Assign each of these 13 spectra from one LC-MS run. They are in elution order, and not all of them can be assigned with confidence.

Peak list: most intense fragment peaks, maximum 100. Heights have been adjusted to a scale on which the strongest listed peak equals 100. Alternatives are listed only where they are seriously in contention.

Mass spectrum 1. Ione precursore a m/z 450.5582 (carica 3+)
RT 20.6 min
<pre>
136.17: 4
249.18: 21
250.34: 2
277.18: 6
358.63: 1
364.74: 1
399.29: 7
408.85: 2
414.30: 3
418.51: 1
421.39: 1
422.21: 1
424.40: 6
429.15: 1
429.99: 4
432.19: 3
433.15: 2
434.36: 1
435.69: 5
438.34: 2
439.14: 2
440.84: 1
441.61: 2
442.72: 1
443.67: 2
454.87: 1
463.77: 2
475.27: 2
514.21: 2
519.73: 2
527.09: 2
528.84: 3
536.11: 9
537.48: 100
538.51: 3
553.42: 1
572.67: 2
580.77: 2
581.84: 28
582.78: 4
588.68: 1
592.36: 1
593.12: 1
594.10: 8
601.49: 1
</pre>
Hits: {"YIFEHK(+57.02)GNER": "35%", "YIFEH(+57.02)KGNER": "30%", "YIFEHKGNE(+57.02)R": "5%"}
Interpreted peaks (top candidate):
249.18  a2
277.18  b2
399.29  y6^2
424.40  b3
438.34  b6^2
475.27  y4
537.48  y8^2
594.10  y9^2

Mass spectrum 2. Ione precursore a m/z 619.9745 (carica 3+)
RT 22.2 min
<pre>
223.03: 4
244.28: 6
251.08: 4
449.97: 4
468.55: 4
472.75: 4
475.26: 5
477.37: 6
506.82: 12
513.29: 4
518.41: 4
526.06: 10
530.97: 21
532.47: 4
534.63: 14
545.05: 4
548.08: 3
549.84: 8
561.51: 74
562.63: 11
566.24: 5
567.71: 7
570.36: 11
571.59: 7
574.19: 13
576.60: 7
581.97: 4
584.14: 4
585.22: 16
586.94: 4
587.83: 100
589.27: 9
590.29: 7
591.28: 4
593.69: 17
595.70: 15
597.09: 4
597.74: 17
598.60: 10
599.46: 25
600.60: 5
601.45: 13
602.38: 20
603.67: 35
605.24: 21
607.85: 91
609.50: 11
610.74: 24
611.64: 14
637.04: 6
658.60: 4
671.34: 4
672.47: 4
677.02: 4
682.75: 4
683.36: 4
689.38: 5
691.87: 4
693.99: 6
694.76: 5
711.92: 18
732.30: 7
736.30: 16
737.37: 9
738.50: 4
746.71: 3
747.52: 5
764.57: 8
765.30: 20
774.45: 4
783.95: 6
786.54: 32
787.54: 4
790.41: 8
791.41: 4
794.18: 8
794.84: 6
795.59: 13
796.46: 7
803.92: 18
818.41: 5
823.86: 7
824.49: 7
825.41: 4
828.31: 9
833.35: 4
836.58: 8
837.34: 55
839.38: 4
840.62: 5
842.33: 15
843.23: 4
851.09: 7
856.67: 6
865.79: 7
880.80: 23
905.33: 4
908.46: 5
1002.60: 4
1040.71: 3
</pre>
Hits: {"K(+57.02)TGQAAGFSYTDANKNK": "30%", "(+57.02)-KTGQAAGFSYTDANKNK": "5%"}
Interpreted peaks (top candidate):
534.63  b10^2
574.19  y5
585.22  b11^2 or y10-H2O^2
689.38  y6
786.54  y15^2
790.41  y7
791.41  y7+i
818.41  b8
837.34  y16^2
905.33  b9

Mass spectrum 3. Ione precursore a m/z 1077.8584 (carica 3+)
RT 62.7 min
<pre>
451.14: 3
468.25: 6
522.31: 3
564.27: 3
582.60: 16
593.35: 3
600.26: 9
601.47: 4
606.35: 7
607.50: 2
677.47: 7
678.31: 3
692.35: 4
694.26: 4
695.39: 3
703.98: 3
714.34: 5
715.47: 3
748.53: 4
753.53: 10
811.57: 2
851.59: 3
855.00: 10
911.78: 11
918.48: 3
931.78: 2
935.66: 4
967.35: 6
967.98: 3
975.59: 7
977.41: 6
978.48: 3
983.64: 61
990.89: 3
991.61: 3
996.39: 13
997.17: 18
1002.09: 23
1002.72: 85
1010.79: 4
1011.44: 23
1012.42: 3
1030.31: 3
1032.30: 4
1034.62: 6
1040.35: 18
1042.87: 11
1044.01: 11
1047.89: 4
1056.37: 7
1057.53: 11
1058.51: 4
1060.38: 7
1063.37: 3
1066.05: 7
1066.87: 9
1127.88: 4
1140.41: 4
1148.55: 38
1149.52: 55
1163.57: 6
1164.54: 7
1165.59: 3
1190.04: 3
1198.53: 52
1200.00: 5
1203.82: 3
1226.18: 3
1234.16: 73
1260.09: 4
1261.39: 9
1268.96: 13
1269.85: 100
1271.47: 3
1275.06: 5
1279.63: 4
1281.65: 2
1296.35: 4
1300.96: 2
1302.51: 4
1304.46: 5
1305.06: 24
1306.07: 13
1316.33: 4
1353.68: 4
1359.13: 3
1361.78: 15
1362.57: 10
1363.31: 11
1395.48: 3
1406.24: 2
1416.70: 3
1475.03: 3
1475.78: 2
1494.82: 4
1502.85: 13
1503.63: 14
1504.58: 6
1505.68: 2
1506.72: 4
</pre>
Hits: {"LLGPQNAAAVFQAQNSDVQDSPQ(+0.98)HNPEQAR": "35%", "LLGPQNAAAVFQAQNSDVQDSPQHN(+0.98)PEQAR": "15%", "LLGPQNAAAVFQAQNSDVQDSPQHNPEQAR with an M+1 precursor": "15%", "LLGPQNAAAVFQAQN(+0.98)SDVQDSPQHNPEQAR": "10%"}
Interpreted peaks (top candidate):
600.26  y5
694.26  b7
714.34  y6
715.47  y6+i
753.53  b15-H2O^2
855.00  y15^2
911.78  y16^2
935.66  b10
983.64  y27^3
1002.72  y28^3
1011.44  y18^2
1040.35  y29^3
1066.87  y19-H2O^2 or y19-NH3^2
1148.55  y20^2
1164.54  y10
1165.59  y10+i
1198.53  y21^2
1234.16  y22^2
1269.85  y23^2
1279.63  y11
1281.65  b13
1305.06  y24^2
1503.63  y28^2
1506.72  y13

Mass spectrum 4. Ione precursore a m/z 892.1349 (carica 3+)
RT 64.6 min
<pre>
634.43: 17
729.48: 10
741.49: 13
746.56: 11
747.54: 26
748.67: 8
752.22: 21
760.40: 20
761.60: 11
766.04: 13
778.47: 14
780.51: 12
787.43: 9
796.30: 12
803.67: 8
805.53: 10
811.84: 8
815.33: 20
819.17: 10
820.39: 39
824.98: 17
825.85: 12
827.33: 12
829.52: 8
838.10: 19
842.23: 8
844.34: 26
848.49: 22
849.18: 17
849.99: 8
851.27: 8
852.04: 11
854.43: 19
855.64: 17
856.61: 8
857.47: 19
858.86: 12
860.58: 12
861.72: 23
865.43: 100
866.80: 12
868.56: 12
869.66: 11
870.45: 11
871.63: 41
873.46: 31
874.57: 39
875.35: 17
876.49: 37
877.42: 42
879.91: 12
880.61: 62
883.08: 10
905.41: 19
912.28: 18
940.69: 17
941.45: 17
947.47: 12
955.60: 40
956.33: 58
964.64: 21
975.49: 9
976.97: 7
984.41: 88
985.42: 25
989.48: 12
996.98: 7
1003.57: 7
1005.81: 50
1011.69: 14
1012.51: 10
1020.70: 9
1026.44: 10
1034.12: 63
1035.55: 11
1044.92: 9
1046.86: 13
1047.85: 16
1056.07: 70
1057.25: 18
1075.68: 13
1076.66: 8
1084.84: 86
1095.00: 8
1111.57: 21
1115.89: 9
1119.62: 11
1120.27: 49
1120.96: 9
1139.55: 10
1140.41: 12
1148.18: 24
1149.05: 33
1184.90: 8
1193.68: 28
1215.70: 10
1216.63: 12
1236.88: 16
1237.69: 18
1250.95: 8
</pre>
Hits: {"GSSFQTVSALHRENLNK(+58.01)LMTNLR": "30%"}
Interpreted peaks:
634.43  y5
747.54  y6
748.67  y6+i
780.51  y12^2
849.18  y13^2
865.43  b9
871.63  b16^2
873.46  y22^3
964.64  b17^2
984.41  y16^2
1034.12  y17^2
1084.84  y18^2
1149.05  y19^2
1250.95  b22^2

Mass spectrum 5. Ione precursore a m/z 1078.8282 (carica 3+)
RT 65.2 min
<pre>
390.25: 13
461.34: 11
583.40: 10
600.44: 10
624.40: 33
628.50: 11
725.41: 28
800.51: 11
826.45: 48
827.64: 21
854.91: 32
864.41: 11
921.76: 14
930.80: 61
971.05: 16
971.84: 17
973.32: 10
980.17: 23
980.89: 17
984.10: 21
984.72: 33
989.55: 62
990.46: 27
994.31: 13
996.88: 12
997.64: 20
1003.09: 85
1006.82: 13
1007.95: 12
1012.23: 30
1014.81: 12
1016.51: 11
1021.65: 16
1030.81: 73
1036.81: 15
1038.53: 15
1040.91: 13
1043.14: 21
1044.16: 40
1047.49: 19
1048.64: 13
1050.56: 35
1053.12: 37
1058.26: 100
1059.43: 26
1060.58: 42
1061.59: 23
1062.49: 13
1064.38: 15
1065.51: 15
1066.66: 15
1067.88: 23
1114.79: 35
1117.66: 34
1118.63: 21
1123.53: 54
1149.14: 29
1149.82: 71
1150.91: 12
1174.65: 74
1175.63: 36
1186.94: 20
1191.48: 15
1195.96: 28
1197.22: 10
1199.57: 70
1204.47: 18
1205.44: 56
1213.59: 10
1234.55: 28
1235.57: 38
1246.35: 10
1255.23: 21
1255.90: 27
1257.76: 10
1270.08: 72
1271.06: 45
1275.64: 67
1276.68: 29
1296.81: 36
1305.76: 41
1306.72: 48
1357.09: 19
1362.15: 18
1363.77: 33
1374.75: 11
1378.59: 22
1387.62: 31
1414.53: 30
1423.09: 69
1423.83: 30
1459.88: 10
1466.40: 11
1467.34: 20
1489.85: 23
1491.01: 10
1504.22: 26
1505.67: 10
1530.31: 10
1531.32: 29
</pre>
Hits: {"AVC(+57.02)TN(+0.98)YKGEASDYATLDVTGGAYTTYASQR": "40%", "AVC(+57.02)TNYKGEASDYATLDVTGGAYTTYASQR with an M+1 precursor": "5%"}
Interpreted peaks (top candidate):
390.25  y3
461.34  y4
624.40  y5
725.41  y6
826.45  y7
827.64  y7+i
864.41  b16-H2O^2
930.80  b17^2
989.55  y8
990.46  y8+i
1060.58  y9
1061.59  y9+i
1117.66  y10
1118.63  y10+i
1123.53  b22^2
1174.65  y11
1175.63  y11+i
1205.44  b23^2
1255.90  b24^2
1275.64  y12
1276.68  y12+i
1374.75  y13
1387.62  b26^2
1423.09  b27^2
1489.85  y14
1491.01  y14+i

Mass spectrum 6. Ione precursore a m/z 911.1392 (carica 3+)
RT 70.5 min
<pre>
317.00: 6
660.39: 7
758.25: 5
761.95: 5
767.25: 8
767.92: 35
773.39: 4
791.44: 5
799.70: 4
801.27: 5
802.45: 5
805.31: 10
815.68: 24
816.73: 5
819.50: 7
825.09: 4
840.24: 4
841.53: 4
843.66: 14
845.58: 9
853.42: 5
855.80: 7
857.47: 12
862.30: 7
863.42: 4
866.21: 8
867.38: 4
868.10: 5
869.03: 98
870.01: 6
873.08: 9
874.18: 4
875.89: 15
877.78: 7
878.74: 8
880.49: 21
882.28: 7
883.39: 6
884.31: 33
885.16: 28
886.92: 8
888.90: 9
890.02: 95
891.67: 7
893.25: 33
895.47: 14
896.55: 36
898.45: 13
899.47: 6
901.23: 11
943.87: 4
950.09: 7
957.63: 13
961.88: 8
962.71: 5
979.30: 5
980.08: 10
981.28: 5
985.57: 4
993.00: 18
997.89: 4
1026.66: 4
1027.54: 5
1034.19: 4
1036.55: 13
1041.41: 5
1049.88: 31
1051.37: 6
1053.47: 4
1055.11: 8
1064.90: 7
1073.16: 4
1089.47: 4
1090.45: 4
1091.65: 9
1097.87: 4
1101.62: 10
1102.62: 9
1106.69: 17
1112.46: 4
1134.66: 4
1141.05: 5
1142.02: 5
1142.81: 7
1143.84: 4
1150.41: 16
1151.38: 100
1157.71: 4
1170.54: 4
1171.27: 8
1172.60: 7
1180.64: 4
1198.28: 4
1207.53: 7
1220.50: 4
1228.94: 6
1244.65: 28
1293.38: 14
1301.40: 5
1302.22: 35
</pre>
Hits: {"KDFELNALN(+0.98)ARIEDEQALGSQLQK": "80%", "KDFELN(+0.98)ALNARIEDEQALGSQLQK": "10%"}
Interpreted peaks (top candidate):
660.39  y6
773.39  y7
843.66  y15^2
880.49  b15^2
901.23  y16^2
957.63  y17^2
980.08  b17^2
993.00  y18^2
1036.55  b18^2
1049.88  y19^2
1101.62  y10
1102.62  y10+i
1106.69  y20^2
1171.27  y21^2
1172.60  b21^2
1244.65  y22^2
1293.38  b23^2 or y23-H2O^2
1302.22  y23^2

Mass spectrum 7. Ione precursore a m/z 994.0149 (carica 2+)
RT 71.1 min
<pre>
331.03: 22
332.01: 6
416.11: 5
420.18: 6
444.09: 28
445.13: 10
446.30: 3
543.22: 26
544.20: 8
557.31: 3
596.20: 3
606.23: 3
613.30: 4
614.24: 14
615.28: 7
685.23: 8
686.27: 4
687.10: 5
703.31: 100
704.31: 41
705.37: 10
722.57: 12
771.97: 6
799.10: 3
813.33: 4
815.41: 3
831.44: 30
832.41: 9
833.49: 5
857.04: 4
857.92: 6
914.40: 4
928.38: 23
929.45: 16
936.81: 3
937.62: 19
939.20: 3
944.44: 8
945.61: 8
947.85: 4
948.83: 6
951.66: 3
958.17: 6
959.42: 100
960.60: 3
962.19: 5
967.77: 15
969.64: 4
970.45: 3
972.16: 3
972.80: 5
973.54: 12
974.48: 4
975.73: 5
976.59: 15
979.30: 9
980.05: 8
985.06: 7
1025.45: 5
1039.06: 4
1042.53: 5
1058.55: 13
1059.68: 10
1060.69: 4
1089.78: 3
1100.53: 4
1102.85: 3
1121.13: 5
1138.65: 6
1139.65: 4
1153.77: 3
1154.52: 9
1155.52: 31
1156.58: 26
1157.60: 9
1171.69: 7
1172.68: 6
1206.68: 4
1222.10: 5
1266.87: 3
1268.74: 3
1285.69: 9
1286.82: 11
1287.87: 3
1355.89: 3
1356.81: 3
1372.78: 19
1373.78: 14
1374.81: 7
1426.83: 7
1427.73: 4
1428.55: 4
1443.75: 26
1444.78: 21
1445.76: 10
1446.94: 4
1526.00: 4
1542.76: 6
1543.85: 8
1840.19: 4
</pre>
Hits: {"(+43.01)-AC(+57.02)GLVASNLNLKPGEC(+57.02)LK": "90%"}
Mods: carbamylation on the N-terminus, carbamidomethylation on C2 and carbamidomethylation on C16; Bonds covered: 12 of 17; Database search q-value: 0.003; Order not fixed by the main ion series: A1-C2, G3-L4, G14-E15, C16-K18
Interpreted peaks:
420.18  y3
544.20  b5
606.23  y5
615.28  b6
703.31  y6
704.31  y6+i
722.57  y13^2
771.97  y14^2
813.33  y7-H2O
831.44  y7
832.41  y7+i
857.04  y16^2
929.45  b9
944.44  y8
985.06  parent-H2O^2
1025.45  b10-H2O
1058.55  y9
1059.68  y9+i
1138.65  b11-H2O
1156.58  b11
1157.60  b11+i
1171.69  y10
1172.68  y10+i
1268.74  y11-NH3
1285.69  y11
1372.78  y12
1373.78  y12+i
1426.83  y13-NH3
1427.73  y13-NH3+i
1443.75  y13
1444.78  y13+i
1542.76  y14

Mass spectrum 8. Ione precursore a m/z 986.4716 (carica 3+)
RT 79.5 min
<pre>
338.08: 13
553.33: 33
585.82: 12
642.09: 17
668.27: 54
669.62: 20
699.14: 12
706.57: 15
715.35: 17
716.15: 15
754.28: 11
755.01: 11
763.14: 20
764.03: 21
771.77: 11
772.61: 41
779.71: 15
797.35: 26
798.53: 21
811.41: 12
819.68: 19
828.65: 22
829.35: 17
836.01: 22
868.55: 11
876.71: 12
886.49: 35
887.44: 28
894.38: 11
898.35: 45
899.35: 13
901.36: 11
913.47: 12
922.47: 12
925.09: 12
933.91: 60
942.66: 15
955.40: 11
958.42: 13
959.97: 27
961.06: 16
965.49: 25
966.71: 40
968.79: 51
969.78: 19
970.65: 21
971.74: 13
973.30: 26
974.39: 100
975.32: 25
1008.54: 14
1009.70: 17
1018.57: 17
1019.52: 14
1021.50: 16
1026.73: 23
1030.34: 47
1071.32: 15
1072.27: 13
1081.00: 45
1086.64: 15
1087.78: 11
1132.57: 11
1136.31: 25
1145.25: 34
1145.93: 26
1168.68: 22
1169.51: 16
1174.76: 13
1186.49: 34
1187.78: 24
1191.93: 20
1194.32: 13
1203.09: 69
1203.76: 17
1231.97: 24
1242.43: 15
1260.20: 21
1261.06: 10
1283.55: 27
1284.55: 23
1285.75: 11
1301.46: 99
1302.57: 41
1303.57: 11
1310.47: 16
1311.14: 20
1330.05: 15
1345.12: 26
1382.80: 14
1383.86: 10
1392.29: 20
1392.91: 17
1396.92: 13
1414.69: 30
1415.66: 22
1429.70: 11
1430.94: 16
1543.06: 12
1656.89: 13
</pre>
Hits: unidentified

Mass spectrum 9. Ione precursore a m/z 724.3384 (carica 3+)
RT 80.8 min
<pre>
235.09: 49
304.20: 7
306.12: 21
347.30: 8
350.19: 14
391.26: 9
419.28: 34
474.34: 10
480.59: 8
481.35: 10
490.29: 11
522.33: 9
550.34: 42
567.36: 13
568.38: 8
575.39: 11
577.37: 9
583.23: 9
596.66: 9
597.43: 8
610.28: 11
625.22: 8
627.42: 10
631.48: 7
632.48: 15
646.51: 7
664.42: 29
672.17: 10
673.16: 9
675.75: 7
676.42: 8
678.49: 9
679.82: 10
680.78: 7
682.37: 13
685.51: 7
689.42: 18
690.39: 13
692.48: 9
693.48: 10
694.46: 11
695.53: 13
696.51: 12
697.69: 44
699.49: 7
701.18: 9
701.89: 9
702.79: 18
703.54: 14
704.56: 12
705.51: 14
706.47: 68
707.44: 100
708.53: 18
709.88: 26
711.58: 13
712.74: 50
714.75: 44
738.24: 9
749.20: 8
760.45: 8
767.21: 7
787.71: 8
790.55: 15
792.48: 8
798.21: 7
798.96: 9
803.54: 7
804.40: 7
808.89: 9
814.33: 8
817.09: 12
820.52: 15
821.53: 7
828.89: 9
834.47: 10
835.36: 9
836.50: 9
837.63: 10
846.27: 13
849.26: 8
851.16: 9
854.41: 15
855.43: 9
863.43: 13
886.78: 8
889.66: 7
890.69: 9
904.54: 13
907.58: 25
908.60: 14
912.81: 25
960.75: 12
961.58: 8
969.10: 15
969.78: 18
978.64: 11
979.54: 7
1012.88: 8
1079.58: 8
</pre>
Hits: {"SEMKMEIDDLASN(+0.98)MEVISK": "90%"}
Mods: deamidation on N13; Bonds covered: 11 of 18; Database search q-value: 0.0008; Order not fixed by the main ion series: S1-M5, E6-I7, I17-S18
Interpreted peaks:
304.20  b5^2
347.30  y3
490.29  y9^2
575.39  y5
632.48  b11^2
675.75  b12^2
706.47  y6
798.96  b14^2
803.54  y7-H2O
804.40  y7-NH3
849.26  b7
863.43  b15^2
912.81  b16^2 or y16^2
1012.88  b18^2
1079.58  b9

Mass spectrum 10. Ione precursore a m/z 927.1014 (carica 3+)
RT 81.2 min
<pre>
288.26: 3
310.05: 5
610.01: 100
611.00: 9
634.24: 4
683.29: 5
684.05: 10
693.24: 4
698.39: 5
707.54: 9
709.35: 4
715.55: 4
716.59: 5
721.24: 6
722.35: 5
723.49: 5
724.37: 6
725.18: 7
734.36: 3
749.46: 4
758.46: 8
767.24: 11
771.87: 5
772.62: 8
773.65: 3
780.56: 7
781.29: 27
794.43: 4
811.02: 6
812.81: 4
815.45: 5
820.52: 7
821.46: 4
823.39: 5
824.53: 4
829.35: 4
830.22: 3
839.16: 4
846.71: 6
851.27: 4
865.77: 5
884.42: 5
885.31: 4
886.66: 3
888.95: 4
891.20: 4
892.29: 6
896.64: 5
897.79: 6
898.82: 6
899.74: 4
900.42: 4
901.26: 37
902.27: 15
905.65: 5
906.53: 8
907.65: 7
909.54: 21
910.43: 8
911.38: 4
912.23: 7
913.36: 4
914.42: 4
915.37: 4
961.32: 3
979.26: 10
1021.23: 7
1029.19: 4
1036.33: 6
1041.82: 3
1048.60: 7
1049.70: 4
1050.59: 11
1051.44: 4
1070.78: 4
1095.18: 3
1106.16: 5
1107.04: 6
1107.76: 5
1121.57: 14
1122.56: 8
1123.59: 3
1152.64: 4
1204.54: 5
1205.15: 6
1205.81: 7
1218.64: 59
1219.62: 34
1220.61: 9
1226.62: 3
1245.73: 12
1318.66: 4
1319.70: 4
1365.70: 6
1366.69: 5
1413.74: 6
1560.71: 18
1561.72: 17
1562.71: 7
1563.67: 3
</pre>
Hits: {"FSKEEIDQM(+15.99)FAAFPPDVTGN(+0.98)LDYK": "30%", "FSKEEIDQM(+15.99)FAAFPPDVTGNLDYK with an M+1 precursor": "25%", "FSKEEIDQ(+0.98)M(+15.99)FAAFPPDVTGNLDYK": "20%"}
Interpreted peaks (top candidate):
310.05  y2
610.01  y11^2
684.05  y12^2
707.54  b12^2
734.36  b6
781.29  b13^2
1121.57  b20^2
1413.74  b12
1560.71  b13
1561.72  b13+i

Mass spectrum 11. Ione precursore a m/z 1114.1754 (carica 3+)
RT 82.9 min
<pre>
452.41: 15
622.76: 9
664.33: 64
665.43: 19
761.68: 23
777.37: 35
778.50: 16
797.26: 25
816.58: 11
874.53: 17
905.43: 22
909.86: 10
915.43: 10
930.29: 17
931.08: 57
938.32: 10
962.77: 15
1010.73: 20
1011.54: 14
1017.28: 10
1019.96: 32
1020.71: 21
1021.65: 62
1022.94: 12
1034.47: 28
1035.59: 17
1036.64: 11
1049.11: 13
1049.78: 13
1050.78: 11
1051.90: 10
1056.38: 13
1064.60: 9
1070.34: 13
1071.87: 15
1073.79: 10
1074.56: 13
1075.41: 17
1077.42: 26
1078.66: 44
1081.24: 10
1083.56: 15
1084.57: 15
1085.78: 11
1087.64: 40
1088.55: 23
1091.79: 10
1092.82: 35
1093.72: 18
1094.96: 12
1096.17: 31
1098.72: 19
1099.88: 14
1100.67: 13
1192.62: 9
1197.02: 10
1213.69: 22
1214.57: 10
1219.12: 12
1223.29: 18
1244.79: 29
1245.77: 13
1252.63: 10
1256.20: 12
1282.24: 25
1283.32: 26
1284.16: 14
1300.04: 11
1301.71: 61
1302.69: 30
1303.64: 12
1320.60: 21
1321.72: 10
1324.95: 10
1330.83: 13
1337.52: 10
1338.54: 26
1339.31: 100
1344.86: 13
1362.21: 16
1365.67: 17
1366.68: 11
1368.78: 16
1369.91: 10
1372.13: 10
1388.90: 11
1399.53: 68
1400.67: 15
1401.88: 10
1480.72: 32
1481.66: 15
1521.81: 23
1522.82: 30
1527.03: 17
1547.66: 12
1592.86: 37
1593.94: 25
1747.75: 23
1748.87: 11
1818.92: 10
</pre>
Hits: {"DIC(+57.02)SKYFYDQC(+57.02)PAVAGYGPIEQLPDYNR with an M+1 precursor": "90%"}
Mods: carbamidomethylation on C3 and carbamidomethylation on C11; Bonds covered: 16 of 27; Order not fixed by the main ion series: D1-K5, Y6-F7, P12-V14, P19-I20, P24-D25, Y26-R28
Interpreted peaks:
452.41  y3
664.33  y5
665.43  y5+i
777.37  y6
778.50  y6+i
797.26  y14^2
874.53  b14^2
905.43  y7
909.86  b15^2
938.32  b16^2
1010.73  y18^2
1019.96  b17^2
1034.47  y8
1035.59  y8+i
1074.56  y19^2
1077.42  b8
1192.62  b9
1213.69  y21^2
1244.79  y10
1245.77  y10+i
1282.24  b22^2
1301.71  y11
1302.69  y11+i
1320.60  b10
1321.72  b10+i
1338.54  b23^2
1368.78  y23^2
1480.72  b11
1481.66  b11+i
1521.81  y13
1592.86  y14
1593.94  y14+i
1747.75  b14
1748.87  b14+i
1818.92  b15

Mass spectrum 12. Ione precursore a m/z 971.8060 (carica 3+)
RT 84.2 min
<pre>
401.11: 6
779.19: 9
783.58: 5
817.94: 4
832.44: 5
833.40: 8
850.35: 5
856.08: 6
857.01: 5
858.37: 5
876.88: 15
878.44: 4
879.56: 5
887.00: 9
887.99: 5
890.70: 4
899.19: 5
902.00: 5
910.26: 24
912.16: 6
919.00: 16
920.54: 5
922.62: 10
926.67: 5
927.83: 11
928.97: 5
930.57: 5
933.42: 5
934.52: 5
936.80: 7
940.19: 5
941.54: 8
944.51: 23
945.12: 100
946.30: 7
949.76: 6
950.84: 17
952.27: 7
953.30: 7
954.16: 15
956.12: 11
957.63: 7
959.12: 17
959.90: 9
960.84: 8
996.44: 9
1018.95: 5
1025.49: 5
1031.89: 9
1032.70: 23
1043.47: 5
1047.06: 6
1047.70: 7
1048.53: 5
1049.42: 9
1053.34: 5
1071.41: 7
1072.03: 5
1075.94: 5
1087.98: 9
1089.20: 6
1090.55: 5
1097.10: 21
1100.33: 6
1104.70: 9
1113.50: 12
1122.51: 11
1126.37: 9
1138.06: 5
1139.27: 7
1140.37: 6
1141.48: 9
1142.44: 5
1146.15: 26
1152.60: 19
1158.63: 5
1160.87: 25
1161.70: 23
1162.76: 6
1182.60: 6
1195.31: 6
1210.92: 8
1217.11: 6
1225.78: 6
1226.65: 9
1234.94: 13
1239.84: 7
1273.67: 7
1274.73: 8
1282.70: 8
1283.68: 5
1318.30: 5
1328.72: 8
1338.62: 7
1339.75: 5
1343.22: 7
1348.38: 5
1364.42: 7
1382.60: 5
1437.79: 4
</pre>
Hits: {"QGPYFQEPLTWKVTDDC(+57.02)QVLLSC(+57.02)K with an M+1 precursor": "85%"}
Mods: carbamidomethylation on C17 and carbamidomethylation on C23; Bonds covered: 7 of 23; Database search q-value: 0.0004; Order not fixed by the main ion series: Q1-F5, Q6-E7, P8-T10, T14-D15, D16-K24
Interpreted peaks:
779.19  b13-H2O^2
783.58  y13^2
833.40  b7-NH3
850.35  b7
876.88  y14^2
887.00  b15-H2O^2
944.51  b16-H2O^2
1031.89  y17^2
1122.51  y9
1160.87  y19^2
1338.62  y11
1339.75  y11+i
1437.79  y12

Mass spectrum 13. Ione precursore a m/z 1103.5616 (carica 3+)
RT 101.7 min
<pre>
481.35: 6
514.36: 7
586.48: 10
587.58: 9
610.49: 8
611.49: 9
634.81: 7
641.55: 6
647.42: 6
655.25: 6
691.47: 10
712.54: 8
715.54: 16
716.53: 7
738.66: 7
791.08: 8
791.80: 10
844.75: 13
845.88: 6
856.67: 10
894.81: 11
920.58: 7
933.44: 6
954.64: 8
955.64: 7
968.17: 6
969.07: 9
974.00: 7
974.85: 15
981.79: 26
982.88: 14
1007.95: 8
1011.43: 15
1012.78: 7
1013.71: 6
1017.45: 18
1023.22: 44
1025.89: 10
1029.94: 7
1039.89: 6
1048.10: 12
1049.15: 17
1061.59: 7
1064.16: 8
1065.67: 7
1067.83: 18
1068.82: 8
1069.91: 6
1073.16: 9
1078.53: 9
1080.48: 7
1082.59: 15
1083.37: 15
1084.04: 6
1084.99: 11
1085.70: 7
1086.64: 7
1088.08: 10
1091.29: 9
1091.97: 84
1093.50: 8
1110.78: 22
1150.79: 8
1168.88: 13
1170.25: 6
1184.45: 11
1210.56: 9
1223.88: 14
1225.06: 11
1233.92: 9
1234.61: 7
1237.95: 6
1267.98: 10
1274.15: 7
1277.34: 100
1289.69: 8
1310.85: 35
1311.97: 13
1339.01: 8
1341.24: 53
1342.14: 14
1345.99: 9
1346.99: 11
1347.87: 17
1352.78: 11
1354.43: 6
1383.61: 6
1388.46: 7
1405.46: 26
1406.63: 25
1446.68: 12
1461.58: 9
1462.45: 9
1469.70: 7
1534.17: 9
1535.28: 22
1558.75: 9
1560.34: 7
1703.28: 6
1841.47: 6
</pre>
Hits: {"QIEQEKSELQ(+0.98)AALEEAEASLEHEEGKILR": "60%", "QIEQEKSELQAALEEAEASLEHEEGKILR with an M+1 precursor": "20%"}
Interpreted peaks (top candidate):
481.35  b4-H2O
586.48  y5
610.49  b5-H2O
611.49  b5-NH3
715.54  y6
716.53  y6+i
738.66  b6-H2O
844.75  y7
845.88  y7+i
894.81  y24^3
920.58  y16^2
954.64  b8-H2O
968.17  y17-H2O^2
981.79  y8
982.88  y8+i
1012.78  y18^2
1023.22  y27^3
1048.10  y19^2
1085.70  b9
1091.29  b20-H2O^2
1110.78  y9
1223.88  y10
1225.06  y10+i
1233.92  y22^2
1277.34  y23^2
1310.85  y11
1311.97  y11+i
1341.24  y24^2

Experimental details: The sample derives from Mus musculus. The digest was prepared with trypsin. The peptide ions were fragmented by CID; the mass spectrometer was LTQ Orbitrap Elite. Fragment m/z values are accurate only to about 0.5.